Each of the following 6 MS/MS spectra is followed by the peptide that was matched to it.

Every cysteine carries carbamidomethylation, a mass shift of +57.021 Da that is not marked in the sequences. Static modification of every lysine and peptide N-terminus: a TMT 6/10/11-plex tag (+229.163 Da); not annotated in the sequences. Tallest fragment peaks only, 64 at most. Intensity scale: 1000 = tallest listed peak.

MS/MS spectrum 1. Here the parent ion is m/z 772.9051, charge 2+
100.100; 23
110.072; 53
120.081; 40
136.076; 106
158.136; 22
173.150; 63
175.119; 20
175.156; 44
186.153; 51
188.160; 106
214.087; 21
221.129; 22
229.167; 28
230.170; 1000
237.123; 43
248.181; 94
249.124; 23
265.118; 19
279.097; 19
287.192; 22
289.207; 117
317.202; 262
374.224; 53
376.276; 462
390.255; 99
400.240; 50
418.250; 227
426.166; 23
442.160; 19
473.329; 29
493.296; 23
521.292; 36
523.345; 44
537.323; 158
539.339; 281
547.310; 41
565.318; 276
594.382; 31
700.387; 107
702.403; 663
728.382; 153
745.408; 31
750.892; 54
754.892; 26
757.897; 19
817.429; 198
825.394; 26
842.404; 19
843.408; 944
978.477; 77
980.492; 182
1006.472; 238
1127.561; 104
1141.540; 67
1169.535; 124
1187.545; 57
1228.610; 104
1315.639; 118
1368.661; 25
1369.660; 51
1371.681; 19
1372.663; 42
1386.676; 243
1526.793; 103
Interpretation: STFYDYYK, 0.99
Peak labels:
100.100; 23 <?>
110.072; 53 <?>
120.081; 40 <immonium F>
136.076; 106 <immonium Y>
158.136; 22 <?>
173.150; 63 <?>
175.119; 20 <?>
175.156; 44 <?>
186.153; 51 <?>
188.160; 106 <?>
214.087; 21 <?>
221.129; 22 <internal TF-CO>
229.167; 28 <?>
230.170; 1000 <whole tag>
237.123; 43 <?>
248.181; 94 <?>
249.124; 23 <internal TF>
265.118; 19 <?>
279.097; 19 <internal YD>
287.192; 22 <?>
289.207; 117 <a1>
317.202; 262 <b1>
374.224; 53 <?>
376.276; 462 <y1>
390.255; 99 <a2>
400.240; 50 <b2-H2O>
418.250; 227 <b2>
426.166; 23 <internal FYD>
442.160; 19 <internal YDY>
473.329; 29 <?>
493.296; 23 <?>
521.292; 36 <?>
523.345; 44 <?>
537.323; 158 <a3>
539.339; 281 <y2>
547.310; 41 <b3-H2O>
565.318; 276 <b3>
594.382; 31 <?>
700.387; 107 <a4>
702.403; 663 <y3>
728.382; 153 <b4>
745.408; 31 <?>
750.892; 54 <?>
754.892; 26 <?>
757.897; 19 <?>
817.429; 198 <y4>
825.394; 26 <b5-H2O>
842.404; 19 <?>
843.408; 944 <b5>
978.477; 77 <a6>
980.492; 182 <y5>
1006.472; 238 <b6>
1127.561; 104 <y6>
1141.540; 67 <a7>
1169.535; 124 <b7>
1187.545; 57 <?>
1228.610; 104 <y7>
1315.639; 118 <?>
1368.661; 25 <?>
1369.660; 51 <?>
1371.681; 19 <?>
1372.663; 42 <?>
1386.676; 243 <?>
1526.793; 103 <?>

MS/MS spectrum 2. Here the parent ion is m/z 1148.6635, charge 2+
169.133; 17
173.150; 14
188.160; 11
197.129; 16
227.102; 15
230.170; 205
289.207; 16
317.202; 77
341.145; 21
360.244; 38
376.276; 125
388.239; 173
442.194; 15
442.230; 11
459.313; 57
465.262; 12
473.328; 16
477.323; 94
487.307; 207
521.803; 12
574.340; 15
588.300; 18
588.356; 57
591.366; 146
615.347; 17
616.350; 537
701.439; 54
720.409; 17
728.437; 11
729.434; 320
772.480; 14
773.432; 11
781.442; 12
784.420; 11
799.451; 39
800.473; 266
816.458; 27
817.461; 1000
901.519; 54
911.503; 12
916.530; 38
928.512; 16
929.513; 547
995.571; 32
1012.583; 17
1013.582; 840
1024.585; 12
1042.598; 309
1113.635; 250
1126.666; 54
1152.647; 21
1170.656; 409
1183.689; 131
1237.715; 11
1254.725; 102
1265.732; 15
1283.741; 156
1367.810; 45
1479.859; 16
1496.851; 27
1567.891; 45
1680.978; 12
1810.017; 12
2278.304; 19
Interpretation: SAVEIAELAGIPVPENTK, 0.99
Peak labels:
169.133; 17 <internal PV-CO>
173.150; 14 <?>
188.160; 11 <?>
197.129; 16 <internal PV>
227.102; 15 <internal PE>
230.170; 205 <whole tag>
289.207; 16 <a1>
317.202; 77 <b1>
341.145; 21 <internal PEN>
360.244; 38 <a2>
376.276; 125 <y1>
388.239; 173 <b2>
442.194; 15 <internal PENT>
442.230; 11 <?>
459.313; 57 <a3>
465.262; 12 <?>
473.328; 16 <?>
477.323; 94 <y2>
487.307; 207 <b3>
521.803; 12 <?>
574.340; 15 <y3-NH3>
588.300; 18 <?>
588.356; 57 <a4>
591.366; 146 <y3>
615.347; 17 <?>
616.350; 537 <b4>
701.439; 54 <a5>
720.409; 17 <y4>
728.437; 11 <?>
729.434; 320 <b5>
772.480; 14 <a6>
773.432; 11 <?>
781.442; 12 <?>
784.420; 11 <?>
799.451; 39 <y5-H2O>
800.473; 266 <b6>
816.458; 27 <?>
817.461; 1000 <y5>
901.519; 54 <a7>
911.503; 12 <b7-H2O>
916.530; 38 <y6>
928.512; 16 <?>
929.513; 547 <b7>
995.571; 32 <y7-H2O>
1012.583; 17 <?>
1013.582; 840 <y7>
1024.585; 12 <b8-H2O>
1042.598; 309 <b8>
1113.635; 250 <b9>
1126.666; 54 <y8>
1152.647; 21 <b10-H2O>
1170.656; 409 <b10>
1183.689; 131 <y9>
1237.715; 11 <?>
1254.725; 102 <y10>
1265.732; 15 <b11-H2O>
1283.741; 156 <b11>
1367.810; 45 <y11>
1479.859; 16 <b13>
1496.851; 27 <y12>
1567.891; 45 <y13>
1680.978; 12 <y14>
1810.017; 12 <y15>
2278.304; 19 <?>

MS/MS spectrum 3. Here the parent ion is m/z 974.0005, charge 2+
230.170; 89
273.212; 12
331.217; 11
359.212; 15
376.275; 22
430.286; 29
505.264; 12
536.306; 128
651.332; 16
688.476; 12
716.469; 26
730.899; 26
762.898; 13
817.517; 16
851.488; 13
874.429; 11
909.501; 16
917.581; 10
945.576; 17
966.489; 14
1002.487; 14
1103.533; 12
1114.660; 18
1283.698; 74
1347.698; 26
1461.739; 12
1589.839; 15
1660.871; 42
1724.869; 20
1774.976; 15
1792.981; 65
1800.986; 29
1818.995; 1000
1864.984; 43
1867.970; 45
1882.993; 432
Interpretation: EKTGAGM[Oxidation]M[Oxidation]DCK, 0.90
Peak labels:
230.170; 89 <whole tag>
273.212; 12 <?>
331.217; 11 <a1>
359.212; 15 <b1>
376.275; 22 <y1>
430.286; 29 <?>
505.264; 12 <?>
536.306; 128 <y2>
651.332; 16 <y3>
688.476; 12 <a2>
716.469; 26 <b2>
730.899; 26 <?>
762.898; 13 <?>
817.517; 16 <b3>
851.488; 13 <?>
874.429; 11 <?>
909.501; 16 <?>
917.581; 10 <a5>
945.576; 17 <b5>
966.489; 14 <?>
1002.487; 14 <?>
1103.533; 12 <?>
1114.660; 18 <?>
1283.698; 74 <?>
1347.698; 26 <b9-CH4SO>
1461.739; 12 <?>
1589.839; 15 <?>
1660.871; 42 <?>
1724.869; 20 <?>
1774.976; 15 <?>
1792.981; 65 <?>
1800.986; 29 <?>
1818.995; 1000 <?>
1864.984; 43 <?>
1867.970; 45 <?>
1882.993; 432 <?>

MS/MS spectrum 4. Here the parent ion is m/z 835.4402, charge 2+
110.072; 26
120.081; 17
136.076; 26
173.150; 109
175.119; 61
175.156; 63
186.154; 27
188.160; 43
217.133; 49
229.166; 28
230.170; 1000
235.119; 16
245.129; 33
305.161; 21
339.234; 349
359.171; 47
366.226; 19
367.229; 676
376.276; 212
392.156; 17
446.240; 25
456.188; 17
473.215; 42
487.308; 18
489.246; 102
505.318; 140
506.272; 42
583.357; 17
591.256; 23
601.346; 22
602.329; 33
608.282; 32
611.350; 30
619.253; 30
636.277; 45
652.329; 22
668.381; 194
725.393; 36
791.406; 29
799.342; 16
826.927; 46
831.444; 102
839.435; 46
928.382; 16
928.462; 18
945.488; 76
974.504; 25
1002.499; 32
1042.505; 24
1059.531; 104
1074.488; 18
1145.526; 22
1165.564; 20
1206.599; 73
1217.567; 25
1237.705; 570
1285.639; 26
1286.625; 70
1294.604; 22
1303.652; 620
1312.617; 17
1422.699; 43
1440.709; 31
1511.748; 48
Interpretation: HPFNNYYEK, 0.99
Peak labels:
110.072; 26 <immonium H>
120.081; 17 <immonium F>
136.076; 26 <immonium Y>
173.150; 109 <?>
175.119; 61 <?>
175.156; 63 <?>
186.154; 27 <?>
188.160; 43 <?>
217.133; 49 <internal PF-CO>
229.166; 28 <?>
230.170; 1000 <whole tag>
235.119; 16 <?>
245.129; 33 <internal PF>
305.161; 21 <?>
339.234; 349 <a1>
359.171; 47 <internal PFN>
366.226; 19 <?>
367.229; 676 <b1>
376.276; 212 <y1>
392.156; 17 <internal NNY>
446.240; 25 <?>
456.188; 17 <?>
473.215; 42 <internal PFNN>
487.308; 18 <y2-H2O>
489.246; 102 <?>
505.318; 140 <y2>
506.272; 42 <?>
583.357; 17 <a3>
591.256; 23 <?>
601.346; 22 <?>
602.329; 33 <?>
608.282; 32 <?>
611.350; 30 <b3>
619.253; 30 <?>
636.277; 45 <internal PFNNY>
652.329; 22 <y8^2>
668.381; 194 <y3>
725.393; 36 <b4>
791.406; 29 <?>
799.342; 16 <internal PFNNYY>
826.927; 46 <precursor-NH3^2>
831.444; 102 <y4>
839.435; 46 <b5>
928.382; 16 <?>
928.462; 18 <y5-NH3>
945.488; 76 <y5>
974.504; 25 <a6>
1002.499; 32 <b6>
1042.505; 24 <y6-NH3>
1059.531; 104 <y6>
1074.488; 18 <?>
1145.526; 22 <?>
1165.564; 20 <b7>
1206.599; 73 <y7>
1217.567; 25 <?>
1237.705; 570 <?>
1285.639; 26 <y8-H2O>
1286.625; 70 <y8-NH3>
1294.604; 22 <b8>
1303.652; 620 <y8>
1312.617; 17 <?>
1422.699; 43 <?>
1440.709; 31 <?>
1511.748; 48 <?>

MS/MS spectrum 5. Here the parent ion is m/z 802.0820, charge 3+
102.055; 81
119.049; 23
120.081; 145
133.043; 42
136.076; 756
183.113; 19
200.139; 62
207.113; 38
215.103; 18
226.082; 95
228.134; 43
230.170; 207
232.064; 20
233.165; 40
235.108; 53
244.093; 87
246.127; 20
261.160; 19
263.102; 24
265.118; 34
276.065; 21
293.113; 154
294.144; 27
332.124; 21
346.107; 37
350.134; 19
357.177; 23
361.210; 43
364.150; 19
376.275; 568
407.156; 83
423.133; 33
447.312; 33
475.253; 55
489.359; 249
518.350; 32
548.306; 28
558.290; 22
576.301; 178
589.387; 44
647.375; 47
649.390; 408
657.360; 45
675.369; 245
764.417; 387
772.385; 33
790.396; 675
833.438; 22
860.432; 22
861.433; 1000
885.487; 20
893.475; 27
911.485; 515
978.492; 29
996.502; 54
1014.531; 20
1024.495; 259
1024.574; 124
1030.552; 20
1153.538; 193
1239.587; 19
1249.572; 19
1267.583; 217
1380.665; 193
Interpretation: MNTVDAYENLLFDCLK, 0.99
Peak labels:
102.055; 81 <immonium E>
119.049; 23 <?>
120.081; 145 <immonium F>
133.043; 42 <immonium C(cam)>
136.076; 756 <immonium Y>
183.113; 19 <?>
200.139; 62 <internal NL-CO>
207.113; 38 <internal AY-CO>
215.103; 18 <internal VD>
226.082; 95 <internal EN-H2O>
228.134; 43 <internal NL>
230.170; 207 <whole tag>
232.064; 20 <?>
233.165; 40 <internal LF-CO>
235.108; 53 <internal AY>
244.093; 87 <internal EN>
246.127; 20 <?>
261.160; 19 <internal LF>
263.102; 24 <internal FD>
265.118; 34 <internal YE-CO>
276.065; 21 <internal DC>
293.113; 154 <internal YE>
294.144; 27 <?>
332.124; 21 <?>
346.107; 37 <?>
350.134; 19 <internal DAY>
357.177; 23 <internal ENL>
361.210; 43 <b1>
364.150; 19 <internal AYE>
376.275; 568 <y1>
407.156; 83 <internal YEN>
423.133; 33 <internal FDC>
447.312; 33 <?>
475.253; 55 <b2>
489.359; 249 <y2>
518.350; 32 <?>
548.306; 28 <a3>
558.290; 22 <b3-H2O>
576.301; 178 <b3>
589.387; 44 <?>
647.375; 47 <a4>
649.390; 408 <y3>
657.360; 45 <b4-H2O>
675.369; 245 <b4>
764.417; 387 <y4>
772.385; 33 <b5-H2O>
790.396; 675 <b5>
833.438; 22 <a6>
860.432; 22 <?>
861.433; 1000 <b6>
885.487; 20 <?>
893.475; 27 <y5-H2O>
911.485; 515 <y5>
978.492; 29 <?>
996.502; 54 <a7>
1014.531; 20 <?>
1024.495; 259 <b7>
1024.574; 124 <y6>
1030.552; 20 <?>
1153.538; 193 <b8>
1239.587; 19 <a9>
1249.572; 19 <b9-H2O>
1267.583; 217 <b9>
1380.665; 193 <b10>

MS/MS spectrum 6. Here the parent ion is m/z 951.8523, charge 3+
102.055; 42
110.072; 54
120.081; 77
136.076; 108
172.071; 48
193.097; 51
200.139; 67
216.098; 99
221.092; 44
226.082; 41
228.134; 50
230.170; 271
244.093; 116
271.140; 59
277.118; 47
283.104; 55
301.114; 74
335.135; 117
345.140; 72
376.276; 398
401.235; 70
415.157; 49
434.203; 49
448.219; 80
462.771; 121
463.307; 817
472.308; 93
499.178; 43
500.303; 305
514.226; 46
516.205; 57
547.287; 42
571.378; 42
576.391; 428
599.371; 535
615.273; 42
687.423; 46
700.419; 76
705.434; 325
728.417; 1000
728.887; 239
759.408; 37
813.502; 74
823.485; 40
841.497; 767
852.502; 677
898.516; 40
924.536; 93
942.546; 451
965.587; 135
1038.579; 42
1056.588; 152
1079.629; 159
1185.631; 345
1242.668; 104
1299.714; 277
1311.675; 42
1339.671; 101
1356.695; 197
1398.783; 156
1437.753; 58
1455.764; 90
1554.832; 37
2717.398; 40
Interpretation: GNVVEITNEGNVVGYNIFEISK, 0.99
Peak labels:
102.055; 42 <immonium E>
110.072; 54 <?>
120.081; 77 <immonium F>
136.076; 108 <immonium Y>
172.071; 48 <internal GN>
193.097; 51 <internal GY-CO>
200.139; 67 <internal NI-CO>
216.098; 99 <internal TN>
221.092; 44 <internal GY>
226.082; 41 <internal NE-H2O>
228.134; 50 <internal NI>
230.170; 271 <whole tag>
244.093; 116 <internal NE>
271.140; 59 <internal GNV>
277.118; 47 <internal FE>
283.104; 55 <internal NEG-H2O>
301.114; 74 <internal NEG>
335.135; 117 <internal GYN>
345.140; 72 <internal TNE>
376.276; 398 <y1>
401.235; 70 <b2>
415.157; 49 <internal NEGN>
434.203; 49 <internal VGYN>
448.219; 80 <internal GYNI>
462.771; 121 <?>
463.307; 817 <y2>
472.308; 93 <a3>
499.178; 43 <?>
500.303; 305 <b3>
514.226; 46 <?>
516.205; 57 <?>
547.287; 42 <?>
571.378; 42 <a4>
576.391; 428 <y3>
599.371; 535 <b4>
615.273; 42 <?>
687.423; 46 <y4-H2O>
700.419; 76 <a5>
705.434; 325 <y4>
728.417; 1000 <b5>
728.887; 239 <?>
759.408; 37 <?>
813.502; 74 <a6>
823.485; 40 <b6-H2O>
841.497; 767 <b6>
852.502; 677 <y5>
898.516; 40 <?>
924.536; 93 <b7-H2O>
942.546; 451 <b7>
965.587; 135 <y6>
1038.579; 42 <b8-H2O>
1056.588; 152 <b8>
1079.629; 159 <y7>
1185.631; 345 <b9>
1242.668; 104 <?>
1299.714; 277 <y9>
1311.675; 42 <?>
1339.671; 101 <b11-NH3>
1356.695; 197 <b11>
1398.783; 156 <y10>
1437.753; 58 <b12-H2O>
1455.764; 90 <b12>
1554.832; 37 <b13>
2717.398; 40 <?>

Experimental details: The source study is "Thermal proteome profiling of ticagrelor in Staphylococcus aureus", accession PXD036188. In terms of species, the sample is from Staphylococcus aureus. Two-dimensional thermal proteome profiling (temperature and ticagrelor concentration) was used to find proteins whose stability or abundance changes when Staphylococcus aureus lysate or live cells are exposed to the antiplatelet drug ticagrelor. This was part of a study of drug combinations in Gram-positive bacteria, where ticagrelor synergised with cationic antibiotics. The proteins underwent trypsin digestion. Mass spectrometer used: Q Exactive.